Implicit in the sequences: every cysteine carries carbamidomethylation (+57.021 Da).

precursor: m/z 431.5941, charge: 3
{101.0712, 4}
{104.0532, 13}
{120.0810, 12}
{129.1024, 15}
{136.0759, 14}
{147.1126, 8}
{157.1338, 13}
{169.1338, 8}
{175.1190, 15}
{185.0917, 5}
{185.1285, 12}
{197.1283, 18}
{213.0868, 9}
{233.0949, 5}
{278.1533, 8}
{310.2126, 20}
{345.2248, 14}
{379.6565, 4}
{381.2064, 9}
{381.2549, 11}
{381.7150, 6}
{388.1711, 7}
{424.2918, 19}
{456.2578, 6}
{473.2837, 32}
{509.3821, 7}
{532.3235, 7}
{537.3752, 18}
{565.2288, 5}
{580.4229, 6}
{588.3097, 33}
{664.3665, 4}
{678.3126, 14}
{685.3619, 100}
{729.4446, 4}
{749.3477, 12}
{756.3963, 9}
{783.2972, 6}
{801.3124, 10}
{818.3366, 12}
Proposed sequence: KVPVIAPDQGLR, 99%
Calculated mass: 1291.7612 Da | Precursor mass error: -0.6 ppm | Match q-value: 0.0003 | Source protein: Major vault protein (NEMVEDRAFT_v1g238247, A7RH80) | Measured neutral mass: 1291.760 Da
Peak assignments:
m/z 175.1190: y1
m/z 345.2248: y3
m/z 473.2837: y4
m/z 588.3097: y5
m/z 685.3619: y6
m/z 756.3963: y7
m/z 424.2918: b4
m/z 537.3752: b5
m/z 456.2578: y4-NH3
m/z 509.3821: a5
m/z 157.1338: IA-CO internal
m/z 169.1338: VP-CO internal
m/z 185.0917: PD-CO internal
m/z 185.1285: IA internal
m/z 197.1283: VP internal
m/z 213.0868: PD internal
m/z 310.2126: PVI internal
m/z 101.0712: imm. Q

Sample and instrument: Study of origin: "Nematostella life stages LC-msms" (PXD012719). Sample organism: Nematostella vectensis. The digesting enzyme was trypsin. The instrument was Q Exactive. The software merged each recognised isotope cluster into one peak at charge 1.